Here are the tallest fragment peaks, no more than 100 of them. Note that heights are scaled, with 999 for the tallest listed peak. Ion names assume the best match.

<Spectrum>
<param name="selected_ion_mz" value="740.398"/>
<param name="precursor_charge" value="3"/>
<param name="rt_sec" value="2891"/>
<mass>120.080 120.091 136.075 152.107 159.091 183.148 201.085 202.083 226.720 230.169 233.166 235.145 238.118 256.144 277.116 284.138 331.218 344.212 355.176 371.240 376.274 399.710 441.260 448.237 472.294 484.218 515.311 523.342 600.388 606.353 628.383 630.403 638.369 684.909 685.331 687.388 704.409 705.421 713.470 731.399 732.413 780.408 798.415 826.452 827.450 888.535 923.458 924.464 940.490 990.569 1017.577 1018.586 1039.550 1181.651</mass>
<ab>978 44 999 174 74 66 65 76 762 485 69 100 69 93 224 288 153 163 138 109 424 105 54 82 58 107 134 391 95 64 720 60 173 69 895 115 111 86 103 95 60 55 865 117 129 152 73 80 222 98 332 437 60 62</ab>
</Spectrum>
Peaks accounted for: 120.080 imm. F, 136.075 imm. Y, 202.083 NS internal, 230.169 intact tag, 277.116 FE internal, 331.218 b1, 376.274 y1, 523.342 y2, 600.388 a4, 628.383 b4, 638.369 y3, 826.452 y5, 888.535 b6, 923.458 y6-NH3, 924.464 y6-NH3+i, 940.490 y6, 1017.577 b7, 1039.550 y7
Rank 1: (tmt)-TPSLIFEYVNSTDFK(tmt) [0.99]
Mods: a TMT 6/10/11-plex tag on the N-terminus and a TMT 6/10/11-plex tag on K15
Chemical formula: C98[13C]8H161N19[15N]2O30
Share of listed intensity explained: 49%
Backbone bonds with an ion: 10 of 14
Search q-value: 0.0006
Neutral mass: 2218.172 Da
Order not shown by the fragments: P2-L4, I5-F6, S11-T12

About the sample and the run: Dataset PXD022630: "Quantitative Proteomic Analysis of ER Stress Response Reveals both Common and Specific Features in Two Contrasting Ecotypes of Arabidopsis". The sample is from Arabidopsis thaliana. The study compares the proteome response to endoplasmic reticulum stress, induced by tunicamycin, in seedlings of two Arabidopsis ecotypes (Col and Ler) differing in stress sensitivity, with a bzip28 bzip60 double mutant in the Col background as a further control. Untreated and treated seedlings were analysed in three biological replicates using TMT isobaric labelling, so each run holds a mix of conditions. Sample conditions: material: whole seedlings. The protein sample was treated with trypsin for digestion. MS/MS on Q Exactive, fragmentation by HCD.